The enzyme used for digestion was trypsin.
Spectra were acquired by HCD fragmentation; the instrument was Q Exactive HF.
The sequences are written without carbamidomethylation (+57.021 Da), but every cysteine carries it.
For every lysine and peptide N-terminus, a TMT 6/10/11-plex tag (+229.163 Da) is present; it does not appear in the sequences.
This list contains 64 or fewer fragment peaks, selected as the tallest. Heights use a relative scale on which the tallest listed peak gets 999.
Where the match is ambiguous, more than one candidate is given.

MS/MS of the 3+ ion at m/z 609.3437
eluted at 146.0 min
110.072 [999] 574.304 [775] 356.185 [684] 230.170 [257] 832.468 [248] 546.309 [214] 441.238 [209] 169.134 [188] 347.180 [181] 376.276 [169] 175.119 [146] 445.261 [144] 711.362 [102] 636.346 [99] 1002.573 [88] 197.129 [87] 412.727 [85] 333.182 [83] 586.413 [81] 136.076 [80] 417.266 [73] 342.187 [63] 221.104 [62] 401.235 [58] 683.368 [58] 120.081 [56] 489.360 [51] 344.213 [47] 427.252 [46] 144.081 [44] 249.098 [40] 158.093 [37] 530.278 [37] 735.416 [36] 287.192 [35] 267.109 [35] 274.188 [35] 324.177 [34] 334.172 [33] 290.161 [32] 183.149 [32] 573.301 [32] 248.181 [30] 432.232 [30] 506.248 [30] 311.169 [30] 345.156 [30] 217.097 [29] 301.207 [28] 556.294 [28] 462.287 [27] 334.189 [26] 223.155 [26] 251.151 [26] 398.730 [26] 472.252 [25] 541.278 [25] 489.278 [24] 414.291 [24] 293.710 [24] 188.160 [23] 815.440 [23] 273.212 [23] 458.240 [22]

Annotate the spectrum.
175.119  y1 +R
274.188  y2 +V
489.278  y4 +NT
636.346  y5 +F
735.416  y6 +V
832.468  y7 +P
1002.573  y9 +GL
287.192  b1 +G
344.213  b2 +G
445.261  b3 +T
574.304  b4 +E
711.362  b5 +H
356.185  b5^2
412.727  b6^2 +L
441.238  b7^2 +G
546.309  b9^2 +LP
158.093  y1-17
472.252  y4-17
815.440  y7-17
427.252  b3-18
556.294  b4-18
347.180  b5-18^2
432.232  b7-18^2
417.266  a3
683.368  a5
169.134  int(PV-28)
197.129  int(PV)
223.155  int(HL-28)
249.098  int(EH-18)
251.151  int(HL)
267.109  int(EH)
458.240  int(PVFN)
110.072  immonium H
120.081  immonium F
230.170  cleaved tag

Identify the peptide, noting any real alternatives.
{"GGTEHLGLPVFNTVR": "very high"}